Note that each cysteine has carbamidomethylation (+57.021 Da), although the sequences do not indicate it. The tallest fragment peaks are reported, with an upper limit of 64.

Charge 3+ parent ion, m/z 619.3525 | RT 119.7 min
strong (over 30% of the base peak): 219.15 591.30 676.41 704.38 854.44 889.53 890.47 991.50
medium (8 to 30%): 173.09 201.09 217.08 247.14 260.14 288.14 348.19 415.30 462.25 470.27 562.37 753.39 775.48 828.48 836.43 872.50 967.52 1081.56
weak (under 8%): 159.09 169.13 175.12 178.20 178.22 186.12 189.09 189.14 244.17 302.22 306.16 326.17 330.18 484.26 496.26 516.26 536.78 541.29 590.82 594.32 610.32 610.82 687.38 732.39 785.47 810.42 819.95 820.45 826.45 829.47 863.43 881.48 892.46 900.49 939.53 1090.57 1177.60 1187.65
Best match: AELRPGETLNVNFLLR(me)
Confidence: good, 90%
Monoisotopic mass: 1855.0316 Da
Mass error: +2.2 ppm
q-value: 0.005
Observed mass: 1855.036 Da
Order not shown by the fragments: A1-E2, L3-R4, P5-E7
Identified fragments: 173.09 = a(2)+, 189.14 = y(1)+, 201.09 = b(2)+, 302.22 = y(2)+, 415.30 = y(3)+, 470.27 = b(4)+, 484.26 = b(9)++, 541.29 = b(10)++, 562.37 = y(4)+, 590.82 = b(11)++, 676.41 = y(5)+, 753.39 = b(7)+, 775.48 = y(6)+, 826.45 = a(8)+, 828.48 = y(14)++, 836.43 = b(8)-H2O+, 854.44 = b(8)+, 872.50 = y(7)-NH3+, 889.53 = y(7)+, 967.52 = b(9)+, 1081.56 = b(10)+

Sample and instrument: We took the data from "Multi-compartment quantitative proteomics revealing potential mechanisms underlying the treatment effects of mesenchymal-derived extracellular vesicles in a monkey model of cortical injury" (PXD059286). Sample origin: Macaca mulatta. Recorded for this sample: material: depleted plasma; health: cortical injury of primary motor cortex; time: 14 days after injury (before second infusion). The protease here was trypsin. Mass spectrometer Orbitrap Fusion Lumos, fragmentation HCD.